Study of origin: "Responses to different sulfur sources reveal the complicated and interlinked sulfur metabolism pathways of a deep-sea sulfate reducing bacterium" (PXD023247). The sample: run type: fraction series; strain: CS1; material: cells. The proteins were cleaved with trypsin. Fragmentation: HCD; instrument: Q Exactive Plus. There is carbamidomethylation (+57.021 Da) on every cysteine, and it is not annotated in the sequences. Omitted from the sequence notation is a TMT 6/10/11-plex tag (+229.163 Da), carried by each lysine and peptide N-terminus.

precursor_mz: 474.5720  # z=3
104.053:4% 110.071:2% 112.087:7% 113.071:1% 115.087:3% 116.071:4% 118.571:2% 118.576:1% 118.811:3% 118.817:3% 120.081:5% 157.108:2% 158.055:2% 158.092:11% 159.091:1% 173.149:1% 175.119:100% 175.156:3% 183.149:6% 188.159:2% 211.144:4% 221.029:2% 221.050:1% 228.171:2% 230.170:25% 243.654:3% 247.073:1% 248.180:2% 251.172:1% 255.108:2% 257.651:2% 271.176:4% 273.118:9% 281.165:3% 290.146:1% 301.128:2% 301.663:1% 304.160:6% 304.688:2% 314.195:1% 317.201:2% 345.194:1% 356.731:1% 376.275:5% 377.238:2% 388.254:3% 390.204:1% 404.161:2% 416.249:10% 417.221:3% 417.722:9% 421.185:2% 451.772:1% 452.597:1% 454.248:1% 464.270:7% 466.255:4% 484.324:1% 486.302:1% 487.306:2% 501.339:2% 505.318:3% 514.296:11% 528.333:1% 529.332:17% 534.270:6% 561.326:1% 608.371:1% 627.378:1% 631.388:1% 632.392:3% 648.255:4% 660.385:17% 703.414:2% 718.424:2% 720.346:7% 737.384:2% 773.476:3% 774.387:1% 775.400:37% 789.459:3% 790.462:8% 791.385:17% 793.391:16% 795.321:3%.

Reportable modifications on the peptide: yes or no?
None to report.

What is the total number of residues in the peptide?
Length: 10 residues.

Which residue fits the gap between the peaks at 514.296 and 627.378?
A difference of 113.082 is observed; it matches leucine or isoleucine (L/I), residue mass 113.084.

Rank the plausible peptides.
FHLFGDGDER
Probability: 90%
Competing matches: none close

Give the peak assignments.
Imm-H = 110.071 | Imm-R-NH3 = 112.087 | Imm-F = 120.081 | y1-H2O = 157.108 | y1-NH3 = 158.092 | y1 = 175.119 | whole tag = 230.170 | b2(2+) = 257.651 | y2 = 304.160 | b3(2+) = 314.195 | b1 = 377.238 | a2 = 486.302 | b2 = 514.296 | b3 = 627.378 | y6 = 648.255 | y7 = 795.321

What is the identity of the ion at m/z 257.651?
That peak, m/z 257.651, is b2(2+): the first 2 residues (FH), charge 2+.

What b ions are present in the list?
b1, b2 and b3.